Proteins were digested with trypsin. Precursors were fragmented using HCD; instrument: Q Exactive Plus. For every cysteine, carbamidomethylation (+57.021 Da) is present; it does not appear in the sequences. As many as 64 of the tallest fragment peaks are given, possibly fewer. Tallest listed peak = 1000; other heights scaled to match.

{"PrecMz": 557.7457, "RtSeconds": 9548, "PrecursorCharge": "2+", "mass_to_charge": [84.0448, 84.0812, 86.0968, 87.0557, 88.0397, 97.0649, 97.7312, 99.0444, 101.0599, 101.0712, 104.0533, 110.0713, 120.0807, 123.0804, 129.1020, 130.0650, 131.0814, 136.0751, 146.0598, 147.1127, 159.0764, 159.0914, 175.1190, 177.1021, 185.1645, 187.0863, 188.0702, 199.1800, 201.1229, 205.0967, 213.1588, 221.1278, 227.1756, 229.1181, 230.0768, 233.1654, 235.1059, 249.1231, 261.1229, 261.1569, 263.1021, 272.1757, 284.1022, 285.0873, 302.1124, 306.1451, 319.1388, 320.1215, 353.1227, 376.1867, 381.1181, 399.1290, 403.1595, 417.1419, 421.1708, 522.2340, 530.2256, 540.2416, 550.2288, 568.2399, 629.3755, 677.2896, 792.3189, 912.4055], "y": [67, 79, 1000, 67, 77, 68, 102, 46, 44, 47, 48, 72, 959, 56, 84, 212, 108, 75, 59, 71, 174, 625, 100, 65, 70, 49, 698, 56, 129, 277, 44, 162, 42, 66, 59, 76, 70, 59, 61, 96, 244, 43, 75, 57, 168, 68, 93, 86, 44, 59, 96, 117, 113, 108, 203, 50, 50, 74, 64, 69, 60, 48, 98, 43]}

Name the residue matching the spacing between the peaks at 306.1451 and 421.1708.
They sit 115.0257 apart, and that matches aspartate (D) (residue mass 115.0269).

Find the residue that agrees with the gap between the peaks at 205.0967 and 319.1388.
A gap of 114.0421 fits asparagine (N), residue mass 114.0429.

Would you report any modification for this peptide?
No, nothing to report.

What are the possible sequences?
TGFDFLDNW
P(correct): 99%

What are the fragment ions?
86.0968 [immonium L/I] | 87.0557 [immonium N] | 88.0397 [immonium D] | 120.0807 [immonium F] | 131.0814 [a2] | 159.0764 [b2] | 159.0914 [immonium W] | 187.0863 [y1-H2O] | 201.1229 [int LD-CO] | 205.0967 [y1] | 229.1181 [int LD] | 230.0768 [int DN] | 233.1654 [int FL-CO] | 235.1059 [int FD-CO] | 261.1569 [int FL] | 263.1021 [int FD] | 302.1124 [y2-NH3] | 306.1451 [b3] | 319.1388 [y2] | 320.1215 [int GFD] | 376.1867 [int DFL] | 403.1595 [b4-H2O] | 417.1419 [y3-NH3] | 421.1708 [b4] | 530.2256 [y4-NH3] | 540.2416 [a5] | 550.2288 [b5-H2O] | 568.2399 [b5] | 677.2896 [y5-NH3] | 792.3189 [y6-NH3]

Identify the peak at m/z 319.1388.
The peak at m/z 319.1388 is assigned to y2, which represents the last 2 residues (NW), charge 1+.